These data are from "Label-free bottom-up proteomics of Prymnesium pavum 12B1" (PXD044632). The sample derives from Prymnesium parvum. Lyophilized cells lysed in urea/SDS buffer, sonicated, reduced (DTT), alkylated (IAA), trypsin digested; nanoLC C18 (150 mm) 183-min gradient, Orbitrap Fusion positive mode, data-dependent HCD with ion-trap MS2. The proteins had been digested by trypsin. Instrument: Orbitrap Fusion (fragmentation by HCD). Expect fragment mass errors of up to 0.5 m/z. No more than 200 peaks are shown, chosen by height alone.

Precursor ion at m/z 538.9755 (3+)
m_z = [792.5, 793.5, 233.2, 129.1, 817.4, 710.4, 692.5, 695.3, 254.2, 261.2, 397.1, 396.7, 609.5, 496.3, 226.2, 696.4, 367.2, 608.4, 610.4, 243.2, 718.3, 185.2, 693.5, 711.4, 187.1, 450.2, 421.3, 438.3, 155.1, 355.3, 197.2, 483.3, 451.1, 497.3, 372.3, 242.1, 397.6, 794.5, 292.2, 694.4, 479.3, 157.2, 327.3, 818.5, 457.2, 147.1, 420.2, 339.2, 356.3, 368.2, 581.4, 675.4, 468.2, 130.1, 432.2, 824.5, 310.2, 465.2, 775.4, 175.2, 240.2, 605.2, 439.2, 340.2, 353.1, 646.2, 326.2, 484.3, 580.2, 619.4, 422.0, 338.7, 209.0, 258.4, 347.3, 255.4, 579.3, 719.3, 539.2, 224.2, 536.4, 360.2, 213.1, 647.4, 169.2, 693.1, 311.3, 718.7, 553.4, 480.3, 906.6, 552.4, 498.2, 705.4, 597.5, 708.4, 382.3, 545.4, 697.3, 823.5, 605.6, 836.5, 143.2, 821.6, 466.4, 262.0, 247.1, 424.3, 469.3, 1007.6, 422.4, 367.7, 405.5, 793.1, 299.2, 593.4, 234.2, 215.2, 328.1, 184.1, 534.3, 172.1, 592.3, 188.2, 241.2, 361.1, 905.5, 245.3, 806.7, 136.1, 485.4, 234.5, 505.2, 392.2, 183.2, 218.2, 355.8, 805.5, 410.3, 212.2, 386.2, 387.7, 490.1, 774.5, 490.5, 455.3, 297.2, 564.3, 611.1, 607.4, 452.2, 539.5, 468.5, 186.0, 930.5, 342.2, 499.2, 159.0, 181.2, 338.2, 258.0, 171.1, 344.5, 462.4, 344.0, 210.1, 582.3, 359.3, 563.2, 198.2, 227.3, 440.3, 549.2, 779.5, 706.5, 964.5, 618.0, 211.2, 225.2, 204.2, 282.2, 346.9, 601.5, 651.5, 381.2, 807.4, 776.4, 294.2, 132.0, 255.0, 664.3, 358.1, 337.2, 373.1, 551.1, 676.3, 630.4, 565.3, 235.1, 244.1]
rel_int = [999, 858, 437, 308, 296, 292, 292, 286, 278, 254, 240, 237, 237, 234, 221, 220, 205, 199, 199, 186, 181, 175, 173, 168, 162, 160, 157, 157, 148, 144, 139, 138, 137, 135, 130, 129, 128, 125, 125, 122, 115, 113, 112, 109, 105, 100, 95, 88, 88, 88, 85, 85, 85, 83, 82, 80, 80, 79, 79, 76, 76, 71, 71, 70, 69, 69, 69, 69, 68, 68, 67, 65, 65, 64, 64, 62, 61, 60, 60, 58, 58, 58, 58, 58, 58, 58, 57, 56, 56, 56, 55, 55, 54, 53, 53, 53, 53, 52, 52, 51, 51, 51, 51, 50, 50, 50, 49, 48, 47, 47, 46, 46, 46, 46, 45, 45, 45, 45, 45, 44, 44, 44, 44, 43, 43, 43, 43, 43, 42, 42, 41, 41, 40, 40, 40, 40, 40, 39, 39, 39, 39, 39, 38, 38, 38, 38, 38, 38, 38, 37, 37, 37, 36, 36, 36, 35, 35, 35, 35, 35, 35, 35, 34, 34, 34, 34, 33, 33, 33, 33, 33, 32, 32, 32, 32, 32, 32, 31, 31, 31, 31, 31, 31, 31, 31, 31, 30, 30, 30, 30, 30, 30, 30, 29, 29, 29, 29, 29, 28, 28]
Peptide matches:
#1 NKPGVITLPSGLQYK (0.99)
Mods: none | Elemental formula: C74H123N19O21 | Monoisotopic mass: 1613.9141 Da | Intensity explained: 25% | Neutral mass: 1613.905 Da
Fragment assignments:
m/z 792.5: y7+
m/z 129.1: y1-H2O+
m/z 710.4: b7+
m/z 695.3: y6+
m/z 396.7: y7++
m/z 609.5: b6+
m/z 496.3: b5+
m/z 226.2: b2-NH3+
m/z 608.4: y5+
m/z 243.2: b2+
m/z 711.4: b7+ M+1
m/z 421.3: y3-NH3+
m/z 438.3: y3+
m/z 292.2: y2-H2O+
m/z 479.3: b5-NH3+
m/z 147.1: y1+
m/z 420.2: y3-H2O+
m/z 310.2: y2+
m/z 823.5: b8+
m/z 1007.6: b10+
m/z 905.5: y8+
m/z 136.1: immonium Y